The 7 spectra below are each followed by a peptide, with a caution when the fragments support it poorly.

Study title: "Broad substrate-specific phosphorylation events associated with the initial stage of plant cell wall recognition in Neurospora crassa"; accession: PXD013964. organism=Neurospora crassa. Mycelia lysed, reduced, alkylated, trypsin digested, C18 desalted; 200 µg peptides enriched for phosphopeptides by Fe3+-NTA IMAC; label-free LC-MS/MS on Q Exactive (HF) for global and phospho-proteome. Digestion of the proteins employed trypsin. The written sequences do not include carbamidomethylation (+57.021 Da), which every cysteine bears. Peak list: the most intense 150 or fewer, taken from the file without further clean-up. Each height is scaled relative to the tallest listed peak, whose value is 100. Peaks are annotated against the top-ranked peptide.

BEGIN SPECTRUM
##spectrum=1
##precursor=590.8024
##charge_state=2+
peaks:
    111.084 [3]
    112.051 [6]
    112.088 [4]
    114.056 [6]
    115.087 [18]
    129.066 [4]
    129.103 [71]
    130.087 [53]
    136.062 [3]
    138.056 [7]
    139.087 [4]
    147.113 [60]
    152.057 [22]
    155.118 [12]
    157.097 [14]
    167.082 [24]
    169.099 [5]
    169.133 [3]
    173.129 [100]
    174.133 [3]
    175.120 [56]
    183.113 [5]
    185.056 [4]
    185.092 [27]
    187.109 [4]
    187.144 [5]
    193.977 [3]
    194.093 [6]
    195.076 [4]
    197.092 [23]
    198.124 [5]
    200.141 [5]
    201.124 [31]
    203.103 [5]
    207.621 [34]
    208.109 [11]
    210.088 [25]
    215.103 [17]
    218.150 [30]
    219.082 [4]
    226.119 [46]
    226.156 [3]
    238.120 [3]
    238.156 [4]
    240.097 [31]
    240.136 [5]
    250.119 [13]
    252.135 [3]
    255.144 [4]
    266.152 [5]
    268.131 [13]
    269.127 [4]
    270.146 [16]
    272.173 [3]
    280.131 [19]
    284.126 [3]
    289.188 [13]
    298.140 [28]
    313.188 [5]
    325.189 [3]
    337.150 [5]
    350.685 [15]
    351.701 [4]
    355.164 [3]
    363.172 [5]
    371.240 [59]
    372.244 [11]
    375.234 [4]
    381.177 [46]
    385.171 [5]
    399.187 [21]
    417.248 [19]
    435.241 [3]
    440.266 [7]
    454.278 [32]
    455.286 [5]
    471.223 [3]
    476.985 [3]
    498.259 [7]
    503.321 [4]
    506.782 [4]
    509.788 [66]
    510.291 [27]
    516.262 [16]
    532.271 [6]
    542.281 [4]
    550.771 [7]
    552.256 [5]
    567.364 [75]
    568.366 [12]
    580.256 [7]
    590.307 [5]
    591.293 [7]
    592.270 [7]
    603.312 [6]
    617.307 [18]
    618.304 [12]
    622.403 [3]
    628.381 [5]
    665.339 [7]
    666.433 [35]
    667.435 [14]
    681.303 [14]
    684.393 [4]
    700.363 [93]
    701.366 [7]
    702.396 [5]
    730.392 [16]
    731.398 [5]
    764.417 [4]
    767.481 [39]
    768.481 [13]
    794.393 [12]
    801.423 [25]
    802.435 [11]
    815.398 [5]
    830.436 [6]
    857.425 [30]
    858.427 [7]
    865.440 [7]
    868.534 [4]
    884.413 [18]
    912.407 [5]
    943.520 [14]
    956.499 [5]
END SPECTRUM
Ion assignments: y1 +R (175.120) | y3 +PV (371.240) | y4 +T(+79.97) (552.256) | y5 +L (665.339) | y6 +V (764.417) | y7 +T (865.440) | b1 +(+42.01)-A (114.056) | b2 +T (215.103) | b5 +TTV (516.262) | y4-H3PO4 (454.278) | y5-H3PO4 (567.364) | y6-H3PO4 (666.433) | y7-H3PO4 (767.481) | y8-H3PO4 (868.534) | b2-H2O (197.092) | b3-H2O (298.140) | b4-H2O (399.187) | b5-H2O (498.259) | a2 (187.109) | immonium R-NH3 (112.088) | y3 iso1 (372.244) | y4-H3PO4 iso1 (455.286) | y5-H3PO4 iso1 (568.366) | y6-H3PO4 iso1 (667.435) | y7-H3PO4 iso1 (768.481)
Candidate peptides:
1. (+42.01)-ATTTVLT(+79.97)PVR (prob. 99%)
Elemental formula: C48H86N13O19P; Theoretical neutral mass: 1179.5901 Da; Error: +0.2 ppm

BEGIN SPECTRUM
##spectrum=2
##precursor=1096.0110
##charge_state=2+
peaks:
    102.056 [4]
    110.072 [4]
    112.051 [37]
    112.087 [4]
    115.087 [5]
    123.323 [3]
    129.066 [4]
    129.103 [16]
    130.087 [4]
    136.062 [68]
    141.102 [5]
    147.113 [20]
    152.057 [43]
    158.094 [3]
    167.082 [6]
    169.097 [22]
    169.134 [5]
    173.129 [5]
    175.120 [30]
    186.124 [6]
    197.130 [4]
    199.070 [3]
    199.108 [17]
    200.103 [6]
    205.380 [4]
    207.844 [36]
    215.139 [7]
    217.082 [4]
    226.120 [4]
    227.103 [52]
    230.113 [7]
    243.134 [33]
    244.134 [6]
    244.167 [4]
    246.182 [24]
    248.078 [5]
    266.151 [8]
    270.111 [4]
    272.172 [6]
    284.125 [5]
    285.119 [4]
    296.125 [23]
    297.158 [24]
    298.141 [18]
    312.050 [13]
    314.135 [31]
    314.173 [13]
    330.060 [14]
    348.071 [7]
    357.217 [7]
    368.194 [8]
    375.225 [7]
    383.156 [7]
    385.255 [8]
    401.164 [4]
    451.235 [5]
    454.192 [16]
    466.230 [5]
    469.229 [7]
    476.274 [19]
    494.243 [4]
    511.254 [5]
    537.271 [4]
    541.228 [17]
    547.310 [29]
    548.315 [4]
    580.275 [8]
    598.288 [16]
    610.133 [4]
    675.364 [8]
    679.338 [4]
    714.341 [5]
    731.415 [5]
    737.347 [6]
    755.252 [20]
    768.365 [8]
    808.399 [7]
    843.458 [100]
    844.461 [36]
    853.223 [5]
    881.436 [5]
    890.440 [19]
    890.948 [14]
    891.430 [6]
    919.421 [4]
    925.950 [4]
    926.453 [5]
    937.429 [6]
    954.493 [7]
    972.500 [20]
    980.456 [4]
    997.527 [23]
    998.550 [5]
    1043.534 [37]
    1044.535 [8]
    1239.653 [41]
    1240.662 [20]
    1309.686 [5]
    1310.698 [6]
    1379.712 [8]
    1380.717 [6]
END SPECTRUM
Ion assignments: y1 +K (147.113) | y2 +V (246.182) | y3 +E (375.225) | y4 +T (476.274) | y5 +A (547.310) | y6 +Q (675.364) | y8 +PA (843.458) | y9 +E (972.500) | y10 +A (1043.534) | y12 +PV (1239.653) | b2 +LE (243.134) | b3 +A (314.173) | y1-H2O (129.103) | y1-NH3 (130.087) | y3-H2O (357.217) | y9-H2O (954.493) | y14-H3PO4 (1379.712) | y18-H3PO4^2 (890.440) | y19-H3PO4^2 (925.950) | a2 (215.139) | int(PES-H2O) (296.125) | int(PAQ) (297.158) | int(EAP) (298.141) | int(PES) (314.135) | int(PAQA) (368.194) | int(PESS) (401.164) | int(PAQATE) (598.288) | immonium E (102.056) | y5 iso1 (548.315) | y8 iso1 (844.461) | y18-H3PO4^2 iso1 (890.948) | y19-H3PO4^2 iso1 (926.453) | y10 iso1 (1044.535) | y12 iso1 (1240.662) | y14-H3PO4 iso1 (1380.717)
Candidate peptides:
1. LEAPESSAS(+79.97)PVAEPAQATEVK (prob. 90%)
Elemental formula: C90H148N23O38P; Theoretical neutral mass: 2190.0093 Da; Error: -0.9 ppm

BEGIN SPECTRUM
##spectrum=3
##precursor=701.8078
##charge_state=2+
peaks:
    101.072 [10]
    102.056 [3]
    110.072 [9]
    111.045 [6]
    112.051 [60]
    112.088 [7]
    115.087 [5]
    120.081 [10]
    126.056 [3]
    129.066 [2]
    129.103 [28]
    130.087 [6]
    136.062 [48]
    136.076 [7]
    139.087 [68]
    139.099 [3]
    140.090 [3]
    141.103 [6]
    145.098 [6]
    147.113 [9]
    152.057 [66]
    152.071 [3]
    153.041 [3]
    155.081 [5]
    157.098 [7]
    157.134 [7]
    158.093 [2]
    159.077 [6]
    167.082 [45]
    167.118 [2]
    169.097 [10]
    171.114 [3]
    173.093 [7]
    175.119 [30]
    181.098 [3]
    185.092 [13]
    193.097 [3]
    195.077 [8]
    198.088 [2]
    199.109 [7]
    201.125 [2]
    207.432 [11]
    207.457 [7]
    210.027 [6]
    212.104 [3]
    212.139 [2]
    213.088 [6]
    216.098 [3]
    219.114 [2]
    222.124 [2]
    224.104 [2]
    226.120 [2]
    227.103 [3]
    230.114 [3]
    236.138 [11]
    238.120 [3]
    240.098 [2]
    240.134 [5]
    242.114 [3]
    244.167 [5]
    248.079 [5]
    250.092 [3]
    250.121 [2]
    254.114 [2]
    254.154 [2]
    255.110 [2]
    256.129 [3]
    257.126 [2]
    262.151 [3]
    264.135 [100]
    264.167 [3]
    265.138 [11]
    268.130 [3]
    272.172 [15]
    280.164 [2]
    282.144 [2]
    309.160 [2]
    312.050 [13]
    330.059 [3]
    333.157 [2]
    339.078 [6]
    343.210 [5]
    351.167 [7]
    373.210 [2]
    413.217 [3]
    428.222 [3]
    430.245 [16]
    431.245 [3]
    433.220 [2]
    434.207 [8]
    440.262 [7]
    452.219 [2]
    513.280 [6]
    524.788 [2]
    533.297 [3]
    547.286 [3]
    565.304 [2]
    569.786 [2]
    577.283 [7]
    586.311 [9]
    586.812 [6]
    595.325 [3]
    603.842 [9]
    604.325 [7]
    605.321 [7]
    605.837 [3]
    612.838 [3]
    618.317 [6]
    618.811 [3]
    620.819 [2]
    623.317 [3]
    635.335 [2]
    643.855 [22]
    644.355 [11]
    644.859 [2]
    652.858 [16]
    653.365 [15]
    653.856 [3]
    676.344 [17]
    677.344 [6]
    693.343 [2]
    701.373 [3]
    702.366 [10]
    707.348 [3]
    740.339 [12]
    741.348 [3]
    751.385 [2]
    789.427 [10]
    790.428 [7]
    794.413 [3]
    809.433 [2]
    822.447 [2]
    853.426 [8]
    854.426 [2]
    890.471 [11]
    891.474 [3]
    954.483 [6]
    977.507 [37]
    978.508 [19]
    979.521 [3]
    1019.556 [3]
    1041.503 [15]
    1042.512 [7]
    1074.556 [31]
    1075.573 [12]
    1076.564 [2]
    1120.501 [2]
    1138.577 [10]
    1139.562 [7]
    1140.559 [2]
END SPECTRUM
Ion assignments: y1 +R (175.119) | y2 +S (262.151) | y4 +PA (430.245) | y5 +M(+15.99) (577.283) | y6 +Y (740.339) | y7 +I (853.426) | y8 +T (954.483) | y9 +S (1041.503) | y10 +P (1138.577) | y10^2 (569.786) | y11^2 +P (618.317) | y1-NH3 (158.093) | y4-NH3 (413.217) | y5-CH4SO (513.280) | y6-CH4SO (676.344) | y7-CH4SO (789.427) | y9-CH4SO (977.507) | y11-CH4SO^2 (586.311) | b2-H3PO4 (167.082) | b3-H3PO4 (264.135) | b4-H3PO4 (351.167) | b5-H3PO4 (452.219) | b6-H3PO4 (565.304) | int(PAS-H2O) (238.120) | int(PAS) (256.129) | int(PPS) (282.144) | immonium R-NH3 (112.088) | immonium Y (136.076) | b3-H3PO4 iso1 (265.138) | y4 iso1 (431.245) | y11-CH4SO^2 iso1 (586.812) | y6-CH4SO iso1 (677.344) | y6 iso1 (741.348) | y7-CH4SO iso1 (790.428) | y7 iso1 (854.426) | y9-CH4SO iso1 (978.508) | y9 iso1 (1042.512)
Candidate peptides:
1. S(+79.97)PPSTIYM(+15.99)PASR (prob. 99%)
Elemental formula: C57H92N15O22PS; Theoretical neutral mass: 1401.6000 Da; Error: +0.8 ppm

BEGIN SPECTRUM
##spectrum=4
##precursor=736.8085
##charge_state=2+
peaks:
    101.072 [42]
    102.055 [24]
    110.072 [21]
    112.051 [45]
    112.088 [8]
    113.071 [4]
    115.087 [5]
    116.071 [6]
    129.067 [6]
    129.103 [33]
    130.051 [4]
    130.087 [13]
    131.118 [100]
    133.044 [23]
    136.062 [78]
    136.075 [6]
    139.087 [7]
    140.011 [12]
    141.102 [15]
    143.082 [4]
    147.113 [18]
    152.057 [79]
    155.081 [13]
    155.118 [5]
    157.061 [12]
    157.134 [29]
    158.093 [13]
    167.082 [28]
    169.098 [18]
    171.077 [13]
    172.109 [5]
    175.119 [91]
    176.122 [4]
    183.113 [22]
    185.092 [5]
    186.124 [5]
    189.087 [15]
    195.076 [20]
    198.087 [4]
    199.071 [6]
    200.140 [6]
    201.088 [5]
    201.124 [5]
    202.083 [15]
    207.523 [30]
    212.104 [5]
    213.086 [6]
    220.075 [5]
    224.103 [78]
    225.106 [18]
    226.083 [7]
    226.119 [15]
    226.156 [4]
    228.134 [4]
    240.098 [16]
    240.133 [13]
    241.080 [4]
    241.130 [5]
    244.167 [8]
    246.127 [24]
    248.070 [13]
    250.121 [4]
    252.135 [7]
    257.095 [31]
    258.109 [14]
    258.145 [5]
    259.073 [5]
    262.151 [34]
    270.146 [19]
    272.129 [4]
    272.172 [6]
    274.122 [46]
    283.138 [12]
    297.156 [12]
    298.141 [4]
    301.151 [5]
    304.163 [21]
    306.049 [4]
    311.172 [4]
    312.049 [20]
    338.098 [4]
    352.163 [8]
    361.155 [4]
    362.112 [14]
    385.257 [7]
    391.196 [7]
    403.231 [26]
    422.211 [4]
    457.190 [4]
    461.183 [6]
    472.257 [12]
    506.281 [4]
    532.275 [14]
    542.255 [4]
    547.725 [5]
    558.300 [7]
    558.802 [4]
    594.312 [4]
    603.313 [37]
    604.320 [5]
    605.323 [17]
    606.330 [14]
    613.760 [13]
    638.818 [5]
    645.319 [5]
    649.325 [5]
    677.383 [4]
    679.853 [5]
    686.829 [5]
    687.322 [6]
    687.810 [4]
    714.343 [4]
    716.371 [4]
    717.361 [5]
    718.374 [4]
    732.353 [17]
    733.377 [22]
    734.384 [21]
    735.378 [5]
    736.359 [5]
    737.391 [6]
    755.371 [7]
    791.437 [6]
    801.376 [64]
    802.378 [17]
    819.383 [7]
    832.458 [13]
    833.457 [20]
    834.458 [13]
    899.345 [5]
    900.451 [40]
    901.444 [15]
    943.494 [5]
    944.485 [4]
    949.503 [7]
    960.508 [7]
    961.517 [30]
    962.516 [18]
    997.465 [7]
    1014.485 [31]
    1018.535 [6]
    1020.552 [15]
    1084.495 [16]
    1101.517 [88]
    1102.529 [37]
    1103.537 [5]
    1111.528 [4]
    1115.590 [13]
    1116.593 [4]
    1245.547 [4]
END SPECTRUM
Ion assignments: y1 +R (175.119) | y2 +E (304.163) | y3 +V (403.231) | y4 +E (532.275) | y5 +A (603.313) | y6 +E (732.353) | y7 +S(+79.97) (899.345) | b2 +LC (274.122) | b3 +S (361.155) | y1-NH3 (158.093) | y6-H2O (714.343) | y7-H3PO4 (801.376) | y8-H3PO4 (900.451) | y9-H3PO4 (1014.485) | y9-H2O^2 (547.725) | y10-H3PO4 (1101.517) | b4-H2O (457.190) | a2 (246.127) | precursor-H3PO4^2 (687.810) | int(SNV-H2O) (283.138) | int(SNV) (301.151) | int(CSN) (362.112) | int(CSNV) (461.183) | immonium E (102.055) | immonium R-NH3 (112.088) | immonium C(cam) (133.044) | y1 iso1 (176.122) | y5 iso1 (604.320) | y7-H3PO4 iso1 (802.378) | y10-H3PO4 iso1 (1102.529) | y10-H3PO4 iso2 (1103.537)
Candidate peptides:
1. LCSNVS(+79.97)EAEVER (prob. 99%)
Elemental formula: C55H94N17O26PS; Theoretical neutral mass: 1471.6014 Da; Error: +0.7 ppm

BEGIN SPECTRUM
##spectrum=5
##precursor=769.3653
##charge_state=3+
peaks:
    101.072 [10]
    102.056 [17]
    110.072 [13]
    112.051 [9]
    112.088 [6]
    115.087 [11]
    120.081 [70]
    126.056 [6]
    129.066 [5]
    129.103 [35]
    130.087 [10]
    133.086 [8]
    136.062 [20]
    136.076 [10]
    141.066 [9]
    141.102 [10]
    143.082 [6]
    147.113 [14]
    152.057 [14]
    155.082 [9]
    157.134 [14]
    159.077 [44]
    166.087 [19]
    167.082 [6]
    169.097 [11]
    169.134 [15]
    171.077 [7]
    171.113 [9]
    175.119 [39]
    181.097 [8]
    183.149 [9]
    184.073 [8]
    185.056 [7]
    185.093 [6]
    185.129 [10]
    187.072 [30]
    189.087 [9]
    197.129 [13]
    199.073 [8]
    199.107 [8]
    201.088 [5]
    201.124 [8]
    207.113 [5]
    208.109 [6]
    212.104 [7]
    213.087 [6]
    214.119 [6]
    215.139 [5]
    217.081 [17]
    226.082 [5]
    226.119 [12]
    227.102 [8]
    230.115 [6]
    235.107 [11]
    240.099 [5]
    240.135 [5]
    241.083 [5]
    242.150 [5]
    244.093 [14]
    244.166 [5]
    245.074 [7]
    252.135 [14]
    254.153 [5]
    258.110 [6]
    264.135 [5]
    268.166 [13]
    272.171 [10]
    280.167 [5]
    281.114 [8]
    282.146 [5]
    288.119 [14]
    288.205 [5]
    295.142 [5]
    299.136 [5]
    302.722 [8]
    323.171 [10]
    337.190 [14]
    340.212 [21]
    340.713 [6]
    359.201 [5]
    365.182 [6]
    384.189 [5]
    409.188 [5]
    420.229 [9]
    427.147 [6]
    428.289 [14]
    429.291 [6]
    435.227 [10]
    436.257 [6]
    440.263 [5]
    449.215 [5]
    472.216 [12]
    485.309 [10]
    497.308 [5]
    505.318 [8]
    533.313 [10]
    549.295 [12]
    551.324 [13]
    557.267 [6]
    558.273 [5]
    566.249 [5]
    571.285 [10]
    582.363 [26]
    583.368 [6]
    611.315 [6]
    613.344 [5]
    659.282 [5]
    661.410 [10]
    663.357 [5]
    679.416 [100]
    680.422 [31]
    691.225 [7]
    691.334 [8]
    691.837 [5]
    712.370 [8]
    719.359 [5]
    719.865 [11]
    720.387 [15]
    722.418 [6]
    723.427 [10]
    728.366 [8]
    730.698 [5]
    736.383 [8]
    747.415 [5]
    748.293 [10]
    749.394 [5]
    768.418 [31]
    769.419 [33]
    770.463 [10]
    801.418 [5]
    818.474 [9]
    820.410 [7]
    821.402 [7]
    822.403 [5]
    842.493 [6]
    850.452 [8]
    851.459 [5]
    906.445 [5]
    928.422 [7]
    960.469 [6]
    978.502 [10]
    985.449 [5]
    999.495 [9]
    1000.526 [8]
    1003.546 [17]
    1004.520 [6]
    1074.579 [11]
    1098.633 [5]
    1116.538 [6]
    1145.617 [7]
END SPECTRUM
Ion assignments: y1 +K (147.113) | y4 +PAL (428.289) | y5 +G (485.309) | y6 +P (582.363) | y7 +P (679.416) | y7^2 (340.212) | b2 +DA (187.072) | b3 +G (244.093) | y1-H2O (129.103) | y1-NH3 (130.087) | y14-H3PO4^2 (722.418) | b3-H2O (226.082) | b13-H3PO4^2 (659.282) | a2 (159.077) | int(GPA) (226.119) | int(PPG) (252.135) | int(PGPA) (323.171) | int(PPGPA) (420.229) | int(PGPAL) (436.257) | int(PPGPAL) (533.313) | immonium R-NH3 (112.088) | y7^2 iso1 (340.713) | y4 iso1 (429.291) | y6 iso1 (583.368) | y7 iso1 (680.422)
Candidate peptides:
1. DAGSGS(+79.97)LPRT(+79.97)PTDLVPPGPALK (prob. 40%)
2. DAGS(+79.97)GSLPRT(+79.97)PTDLVPPGPALK (prob. 20%)
3. DAGSGSLPRT(+79.97)PT(+79.97)DLVPPGPALK (prob. 15%)
4. DAGSGS(+79.97)LPRTPT(+79.97)DLVPPGPALK (prob. 10%)

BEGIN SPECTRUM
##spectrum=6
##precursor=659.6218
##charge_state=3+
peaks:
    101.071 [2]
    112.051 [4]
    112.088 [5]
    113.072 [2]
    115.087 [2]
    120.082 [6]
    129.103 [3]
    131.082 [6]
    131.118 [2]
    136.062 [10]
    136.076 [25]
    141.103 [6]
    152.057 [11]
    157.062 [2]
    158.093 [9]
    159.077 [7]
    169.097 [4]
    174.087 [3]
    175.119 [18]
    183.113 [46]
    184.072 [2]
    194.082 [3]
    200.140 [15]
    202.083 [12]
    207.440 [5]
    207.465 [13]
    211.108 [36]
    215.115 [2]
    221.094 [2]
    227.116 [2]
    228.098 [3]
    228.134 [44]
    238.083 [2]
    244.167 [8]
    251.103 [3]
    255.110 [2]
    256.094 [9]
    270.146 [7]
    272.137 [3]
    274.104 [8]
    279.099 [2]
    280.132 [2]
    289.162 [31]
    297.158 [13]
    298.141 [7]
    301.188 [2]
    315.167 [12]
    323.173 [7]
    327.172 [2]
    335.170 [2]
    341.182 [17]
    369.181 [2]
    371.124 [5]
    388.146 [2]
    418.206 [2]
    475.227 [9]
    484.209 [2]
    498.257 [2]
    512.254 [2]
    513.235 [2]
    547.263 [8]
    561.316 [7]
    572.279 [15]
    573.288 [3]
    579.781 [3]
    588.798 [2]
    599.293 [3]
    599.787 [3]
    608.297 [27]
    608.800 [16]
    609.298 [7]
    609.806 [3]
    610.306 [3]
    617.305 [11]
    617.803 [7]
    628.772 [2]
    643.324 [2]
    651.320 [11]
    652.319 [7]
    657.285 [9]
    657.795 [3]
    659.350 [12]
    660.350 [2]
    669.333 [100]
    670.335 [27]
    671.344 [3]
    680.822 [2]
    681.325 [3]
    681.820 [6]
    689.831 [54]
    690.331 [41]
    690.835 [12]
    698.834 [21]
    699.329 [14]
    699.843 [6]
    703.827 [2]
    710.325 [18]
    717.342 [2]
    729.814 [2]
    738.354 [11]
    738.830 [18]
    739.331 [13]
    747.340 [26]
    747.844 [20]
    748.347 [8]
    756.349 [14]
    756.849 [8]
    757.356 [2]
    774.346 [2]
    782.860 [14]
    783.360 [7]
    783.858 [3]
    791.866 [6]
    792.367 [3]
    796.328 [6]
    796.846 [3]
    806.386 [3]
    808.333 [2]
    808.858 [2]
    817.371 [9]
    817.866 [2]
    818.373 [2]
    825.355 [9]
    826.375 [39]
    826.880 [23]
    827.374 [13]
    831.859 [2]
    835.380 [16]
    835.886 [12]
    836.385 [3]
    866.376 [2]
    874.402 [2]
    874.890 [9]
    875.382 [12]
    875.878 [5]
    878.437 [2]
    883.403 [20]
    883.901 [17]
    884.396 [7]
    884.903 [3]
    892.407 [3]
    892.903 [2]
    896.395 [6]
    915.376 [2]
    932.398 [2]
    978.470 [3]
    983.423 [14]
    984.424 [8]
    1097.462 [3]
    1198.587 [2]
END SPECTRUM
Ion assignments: y1 +R (175.119) | y3 +GG (289.162) | y4 +E (418.206) | y5 +G (475.227) | y6 +P (572.279) | y7 +P (669.333) | y7^2 (335.170) | y11^2 (628.772) | y12^2 +G (657.285) | y14^2 +DY (796.328) | y15^2 +A (831.859) | y17^2 +NS (932.398) | b2 +LN (228.134) | b3 +S (315.167) | y1-NH3 (158.093) | y2-NH3 (215.115) | y3-NH3 (272.137) | y7-H2O (651.320) | y8-H3PO4 (738.354) | y10-H3PO4^2 (498.257) | y11-H3PO4^2 (579.781) | y12-H3PO4^2 (608.297) | y13-H3PO4^2 (689.831) | y13-H2O^2 (729.814) | y14-H3PO4^2 (747.340) | y15-H3PO4^2 (782.860) | y16-H3PO4^2 (826.375) | y17-H3PO4^2 (883.403) | b2-NH3 (211.108) | b3-H2O (297.158) | b3-NH3 (298.141) | b4-NH3 (369.181) | b5-NH3 (484.209) | b8-H2O (866.376) | a2 (200.140) | int(SA-CO) (131.082) | int(SA) (159.077) | int(NS-CO) (174.087) | int(NS-H2O) (184.072) | int(NS) (202.083) | int(YG) (221.094) | int(DY-CO) (251.103) | int(SAD-H2O) (256.094) | int(SAD) (274.104) | int(DY) (279.099) | int(NSAD) (388.146) | immonium R-NH3 (112.088) | immonium Y (136.076) | y12-H3PO4^2 iso1 (608.800) | y12-H3PO4^2 iso2 (609.298) | y7-H2O iso1 (652.319) | y7 iso1 (670.335) | y7 iso2 (671.344) | y13-H3PO4^2 iso1 (690.331) | y13-H3PO4^2 iso2 (690.835) | y14-H3PO4^2 iso1 (747.844) | y14-H3PO4^2 iso2 (748.347) | y15-H3PO4^2 iso1 (783.360) | y15-H3PO4^2 iso2 (783.858) | y16-H3PO4^2 iso1 (826.880) | y17-H3PO4^2 iso1 (883.901) | y17-H3PO4^2 iso2 (884.396) | y17-H3PO4^2 iso3 (884.903)
Candidate peptides:
1. LNSADYGYTRS(+79.97)PPGEGGR (prob. 95%)
Elemental formula: C80H122N25O32P; Theoretical neutral mass: 1975.8425 Da; Error: +0.5 ppm

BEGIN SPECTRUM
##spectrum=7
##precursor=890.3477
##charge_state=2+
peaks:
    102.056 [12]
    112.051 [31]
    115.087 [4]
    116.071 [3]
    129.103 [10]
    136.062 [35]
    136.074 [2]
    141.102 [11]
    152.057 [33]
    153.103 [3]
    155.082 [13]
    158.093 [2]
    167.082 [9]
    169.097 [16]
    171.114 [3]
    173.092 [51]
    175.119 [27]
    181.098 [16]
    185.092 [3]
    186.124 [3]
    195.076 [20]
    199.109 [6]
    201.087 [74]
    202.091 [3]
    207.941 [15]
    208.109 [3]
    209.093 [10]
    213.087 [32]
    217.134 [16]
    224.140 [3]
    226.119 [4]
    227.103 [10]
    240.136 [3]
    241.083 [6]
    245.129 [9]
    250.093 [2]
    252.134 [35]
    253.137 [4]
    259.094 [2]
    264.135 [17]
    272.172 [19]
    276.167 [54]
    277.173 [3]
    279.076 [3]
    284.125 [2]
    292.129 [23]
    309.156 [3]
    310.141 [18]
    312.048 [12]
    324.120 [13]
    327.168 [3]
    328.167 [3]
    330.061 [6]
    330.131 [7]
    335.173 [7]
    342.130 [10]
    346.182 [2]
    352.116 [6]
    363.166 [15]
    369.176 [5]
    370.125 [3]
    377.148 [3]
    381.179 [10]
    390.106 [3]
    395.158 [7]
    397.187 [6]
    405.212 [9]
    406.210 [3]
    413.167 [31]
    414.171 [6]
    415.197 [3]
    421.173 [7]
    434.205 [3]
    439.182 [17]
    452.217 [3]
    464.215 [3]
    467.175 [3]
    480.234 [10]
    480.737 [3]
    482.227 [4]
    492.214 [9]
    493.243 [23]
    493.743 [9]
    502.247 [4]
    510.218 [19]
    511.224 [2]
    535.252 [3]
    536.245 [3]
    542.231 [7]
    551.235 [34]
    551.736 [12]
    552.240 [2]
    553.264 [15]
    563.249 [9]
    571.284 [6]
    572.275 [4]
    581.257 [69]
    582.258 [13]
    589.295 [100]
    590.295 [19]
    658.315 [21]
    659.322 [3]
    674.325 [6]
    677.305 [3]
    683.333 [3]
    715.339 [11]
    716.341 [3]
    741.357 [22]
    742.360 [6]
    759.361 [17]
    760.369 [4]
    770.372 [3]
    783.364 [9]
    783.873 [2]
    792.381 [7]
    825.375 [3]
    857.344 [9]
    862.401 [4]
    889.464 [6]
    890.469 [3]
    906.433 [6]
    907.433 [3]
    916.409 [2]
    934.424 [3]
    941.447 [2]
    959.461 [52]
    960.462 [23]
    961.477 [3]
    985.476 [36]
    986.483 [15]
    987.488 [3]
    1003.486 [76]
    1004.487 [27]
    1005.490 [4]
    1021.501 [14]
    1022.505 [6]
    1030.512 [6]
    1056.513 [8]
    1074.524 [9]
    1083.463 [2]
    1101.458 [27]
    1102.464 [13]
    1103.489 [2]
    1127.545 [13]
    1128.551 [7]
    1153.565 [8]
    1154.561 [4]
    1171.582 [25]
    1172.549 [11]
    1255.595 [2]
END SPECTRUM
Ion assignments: y1 +R (175.119) | y2 +T (276.167) | y3 +E (405.212) | y5 +PS (589.295) | y7 +TS(+79.97) (857.344) | y9 +PF (1101.458) | y9^2 (551.235) | b2 +AE (201.087) | b3 +E (330.131) | y1-NH3 (158.093) | y5-H2O (571.284) | y6-H3PO4 (658.315) | y7-H3PO4 (759.361) | y8-H3PO4 (906.433) | y9-H3PO4 (1003.486) | y9-H3PO4^2 (502.247) | y9-H2O^2 (542.231) | y10-H3PO4 (1074.524) | y11-H3PO4 (1171.582) | b4-H3PO4 (413.167) | b5-H3PO4 (510.218) | b6-H3PO4 (581.257) | b8-H3PO4 (825.375) | a2 (173.092) | int(PA-CO) (141.102) | int(PS-H2O) (167.082) | int(PA) (169.097) | int(PS) (185.092) | int(PF-CO) (217.134) | int(EE-H2O) (241.083) | int(PF) (245.129) | int(EE) (259.094) | int(T(+79.97)P) (279.076) | immonium E (102.056) | b2 iso1 (202.091) | y2 iso1 (277.173) | b4-H3PO4 iso1 (414.171) | b5-H3PO4 iso1 (511.224) | y9^2 iso1 (551.736) | y9^2 iso2 (552.240) | b6-H3PO4 iso1 (582.258) | y5 iso1 (590.295) | y6-H3PO4 iso1 (659.322) | y7-H3PO4 iso1 (760.369) | y8-H3PO4 iso1 (907.433) | y9-H3PO4 iso1 (1004.487) | y9-H3PO4 iso2 (1005.490) | y9 iso1 (1102.464)
Candidate peptides:
1. AEET(+79.97)PAPFTS(+79.97)PSETR (prob. 98%)
Elemental formula: C69H108N18O33P2; Theoretical neutral mass: 1778.6801 Da; Error: +0.4 ppm